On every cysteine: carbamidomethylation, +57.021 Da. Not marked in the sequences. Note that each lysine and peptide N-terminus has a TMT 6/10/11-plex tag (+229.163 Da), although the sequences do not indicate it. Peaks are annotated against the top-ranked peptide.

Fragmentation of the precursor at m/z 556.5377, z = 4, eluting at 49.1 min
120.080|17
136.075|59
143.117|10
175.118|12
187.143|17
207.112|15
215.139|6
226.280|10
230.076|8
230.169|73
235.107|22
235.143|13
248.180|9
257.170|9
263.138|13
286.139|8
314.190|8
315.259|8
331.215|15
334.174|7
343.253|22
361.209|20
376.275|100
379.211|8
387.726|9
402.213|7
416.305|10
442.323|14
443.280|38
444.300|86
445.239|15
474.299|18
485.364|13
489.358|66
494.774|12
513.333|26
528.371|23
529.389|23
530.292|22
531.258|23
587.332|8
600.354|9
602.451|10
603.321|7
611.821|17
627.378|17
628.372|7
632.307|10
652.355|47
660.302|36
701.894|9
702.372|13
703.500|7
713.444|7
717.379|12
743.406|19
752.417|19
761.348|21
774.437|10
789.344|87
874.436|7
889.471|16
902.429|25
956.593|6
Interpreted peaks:
y1	376.275
y2	513.333
y2²⁺	257.170
y3	627.378
y3²⁺	314.190
y4	774.437
y4²⁺	387.726
y5	889.471
y5²⁺	445.239
y6²⁺	494.774
y7²⁺	530.292
y8²⁺	611.821
b2	402.213
b3	531.258
b4	660.302
b5	789.344
b6	902.429
y4-NH3²⁺	379.211
y9-H2O²⁺	652.355
a4	632.307
a5	761.348
a6	874.436
int. YA-CO	207.112
int. YA	235.107
int. VY-CO	235.143
int. VY	263.138
int. AVD	286.139
int. VYA	334.174
immonium F	120.080
immonium Y	136.075
intact tag	230.169
Peptide: DGEEEIVYAVDFNHK
Confidence in the match: 0.99
Calculated monoisotopic mass: 2222.1261 Da
Explained intensity: 58%
Order not fixed by the main ion series: D1-G2

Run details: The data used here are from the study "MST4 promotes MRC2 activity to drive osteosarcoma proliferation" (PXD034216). The sample material stems from Homo sapiens. Experimental condition: strain: SaOS-2; material: osteosarcoma cells; tmt mix: MST4 overexpression and empty vector control, three replicates each. Digest: trypsin. Fragmentation by HCD; spectra measured on Orbitrap Fusion.